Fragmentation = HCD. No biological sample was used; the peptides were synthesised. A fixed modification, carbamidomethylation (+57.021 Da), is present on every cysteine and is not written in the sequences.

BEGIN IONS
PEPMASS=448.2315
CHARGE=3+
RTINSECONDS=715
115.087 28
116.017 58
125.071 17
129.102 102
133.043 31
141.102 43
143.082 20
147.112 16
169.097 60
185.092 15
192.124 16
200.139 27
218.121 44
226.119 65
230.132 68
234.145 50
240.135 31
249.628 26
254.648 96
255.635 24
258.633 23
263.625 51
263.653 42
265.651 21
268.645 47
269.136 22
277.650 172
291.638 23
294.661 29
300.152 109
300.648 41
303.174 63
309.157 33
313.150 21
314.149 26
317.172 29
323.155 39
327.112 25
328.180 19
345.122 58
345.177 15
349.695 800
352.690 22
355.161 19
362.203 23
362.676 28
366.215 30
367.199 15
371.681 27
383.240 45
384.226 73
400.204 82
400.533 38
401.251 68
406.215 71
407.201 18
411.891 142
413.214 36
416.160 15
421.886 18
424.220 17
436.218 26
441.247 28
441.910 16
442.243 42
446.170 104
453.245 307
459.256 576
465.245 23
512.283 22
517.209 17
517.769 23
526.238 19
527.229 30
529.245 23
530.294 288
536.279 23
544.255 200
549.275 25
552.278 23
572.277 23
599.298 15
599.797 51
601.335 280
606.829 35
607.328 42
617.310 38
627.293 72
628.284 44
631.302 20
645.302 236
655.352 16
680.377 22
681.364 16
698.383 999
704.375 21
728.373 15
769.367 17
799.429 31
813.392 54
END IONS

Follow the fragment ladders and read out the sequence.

The precursor at m/z 448.2315, charge 3+, has a neutral mass of 1341.673 Da.

y series from the C-terminal end, starting value H2O + H+ (19.018):
y1 147.112: +128.094 = K
y2 234.145: +87.033 = S
y3 362.203: +128.058 = Q
y4 459.256: +97.053 = P
y5 530.294: +71.038 = A
y6 601.335: +71.041 = A
y7 698.383: +97.048 = P
y8 799.429: +101.046 = T
Step from the final y ion to the whole peptide (MH+): 543.25 = a gap (residues unknown)

Beginning at a proton (1.007), read the b ions from the N-terminus:
b2 200.139: +199.132 = a mass that would fit A + K
b4 384.226: +184.087 = a mass that would fit P + S
b5 544.255: +160.029 = C(+57.02)
b6 645.302: +101.047 = T
b8 813.392: +168.090 = a mass that would fit A + P

Partial sequence: {199.132}{184.087}CTPAAPQSK.

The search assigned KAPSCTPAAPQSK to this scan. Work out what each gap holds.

199.132 = KA (calculated 199.132)
184.087 = PS (calculated 184.085)
Peptide mass: 1341.671 Da (calculated).

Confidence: confident
Peak annotations:
mz,ion
698.38,y7
349.70,y7^2+
459.26,y4
530.29,y5
601.34,y6
645.30,b6
544.26,b5
446.17,int PSCT
129.10,y1-18
384.23,b4
627.29,b6-18
230.13,y4^2+
226.12,int PQ
169.10,int AP
345.12,int PSC
813.39,b8
263.63,b5-18^2+
234.15,y2
141.10,int AP-28
323.16,b6^2+
617.31,a6
240.14,int PAA
799.43,y8
133.04,immonium C(cam)
366.22,b4-18
527.23,b5-17
362.68,b7-18^2+
115.09,int AA-28
441.25,y4-18
200.14,b2
371.68,b7^2+
314.15,b6-18^2+
327.11,int PSC-18
362.20,y3
552.28,int PAAPQS
572.28,y11^2+
465.25,int PAAPQ
512.28,y5-18
680.38,y7-18
313.15,int PQS
265.65,y5^2+
143.08,int AA
407.20,b8^2+
147.11,y1
416.16,int APSC
185.09,int PS
345.18,y3-17
367.20,b4-17